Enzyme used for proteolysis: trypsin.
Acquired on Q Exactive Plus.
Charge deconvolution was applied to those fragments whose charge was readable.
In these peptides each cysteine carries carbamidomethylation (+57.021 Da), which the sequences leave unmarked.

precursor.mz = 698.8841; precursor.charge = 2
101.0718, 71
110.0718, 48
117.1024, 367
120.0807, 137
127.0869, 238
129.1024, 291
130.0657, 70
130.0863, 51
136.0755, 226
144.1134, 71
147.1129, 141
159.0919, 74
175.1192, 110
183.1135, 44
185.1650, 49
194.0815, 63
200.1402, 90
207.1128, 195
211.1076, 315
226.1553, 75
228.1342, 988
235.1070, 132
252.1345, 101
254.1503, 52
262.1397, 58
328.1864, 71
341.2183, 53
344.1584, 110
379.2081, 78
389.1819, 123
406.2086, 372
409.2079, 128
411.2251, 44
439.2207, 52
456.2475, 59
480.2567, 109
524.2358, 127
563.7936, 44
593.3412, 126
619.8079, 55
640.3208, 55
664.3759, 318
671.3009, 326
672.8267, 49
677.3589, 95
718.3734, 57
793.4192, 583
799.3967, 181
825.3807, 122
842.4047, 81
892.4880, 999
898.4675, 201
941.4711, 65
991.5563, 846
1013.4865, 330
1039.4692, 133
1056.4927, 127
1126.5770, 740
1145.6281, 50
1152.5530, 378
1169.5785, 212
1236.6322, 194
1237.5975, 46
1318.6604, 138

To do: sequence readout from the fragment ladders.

The precursor sits at m/z 698.8841 with charge 2+, so the neutral mass is 1395.754 Da.

The y ladder begins at 19.018 (water plus a proton) and is read from the C-terminus:
y1 175.1192: +156.1014 = R
y3 379.2081: +204.0889 = possibly F + G
y4 480.2567: +101.0486 = T
y5 593.3412: +113.0845 = L/I
y6 664.3759: +71.0347 = A
y7 793.4192: +129.0433 = E
y8 892.4880: +99.0688 = V
y9 991.5563: +99.0683 = V
What is left from the last y ion to MH+: 405.20 = an unresolved gap

Beginning at a proton (1.007), read the b ions from the N-terminus:
b2 235.1070: +234.0997 = possibly A + Y, or F + S, or H + P
b3 406.2086: +171.1016 = K(+43.01)

That gives [234.0997 Da]K(+43.01)VVEALT[204.0889 Da]R; these steps do not settle the rest. L is written for L/I.

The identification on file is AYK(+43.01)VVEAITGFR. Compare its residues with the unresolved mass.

AY weighs 234.100, for the gap of 234.0997.
GF weighs 204.090, for the gap of 204.0889.
Its calculated mass is 1395.751 Da, and the precursor gives 1395.754.

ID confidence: 90%
Identified fragments: 120.0807 (imm. F); 136.0755 (imm. Y); 175.1192 (y1); 207.1128 (a2); 235.1070 (b2); 328.1864 (int(VVE)); 379.2081 (y3); 389.1819 (b3-NH3); 406.2086 (b3); 480.2567 (y4); 593.3412 (y5); 664.3759 (y6); 793.4192 (y7); 892.4880 (y8); 991.5563 (y9); 1145.6281 (y10-NH3)